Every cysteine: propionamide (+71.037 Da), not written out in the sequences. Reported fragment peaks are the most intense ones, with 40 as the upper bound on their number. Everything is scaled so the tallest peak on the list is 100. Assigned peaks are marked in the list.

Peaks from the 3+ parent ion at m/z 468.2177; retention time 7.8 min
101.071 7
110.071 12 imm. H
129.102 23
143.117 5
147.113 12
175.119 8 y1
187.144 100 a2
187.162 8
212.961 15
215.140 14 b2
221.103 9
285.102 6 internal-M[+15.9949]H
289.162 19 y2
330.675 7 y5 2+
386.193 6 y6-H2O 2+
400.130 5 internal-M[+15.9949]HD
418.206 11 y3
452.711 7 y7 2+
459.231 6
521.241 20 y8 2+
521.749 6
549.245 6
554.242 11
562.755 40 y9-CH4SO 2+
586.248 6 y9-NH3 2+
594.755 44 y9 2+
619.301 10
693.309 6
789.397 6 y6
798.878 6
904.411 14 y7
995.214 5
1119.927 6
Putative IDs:
1. TIM[+15.9949]HDENKENR | firm
PTMs: oxidation on M3
Monoisotopic mass: 1401.6307 Da
Source protein: Dedicator of cytokinesis 1 (DOCK1, F1MIX6)
Protein's organism: Bos taurus
Neutral mass: 1401.631 Da
Order taken from the database: T1-I2, N7-K8

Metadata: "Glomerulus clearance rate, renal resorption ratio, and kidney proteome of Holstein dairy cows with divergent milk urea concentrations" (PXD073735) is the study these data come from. Sampled organism(s): Bos taurus. Recorded for this sample: strain: German Holstein; material: kidney cortex and medulla; medium: total mixed ration, 15% crude protein. Protease: trypsin. Source instrument: Q Exactive HF.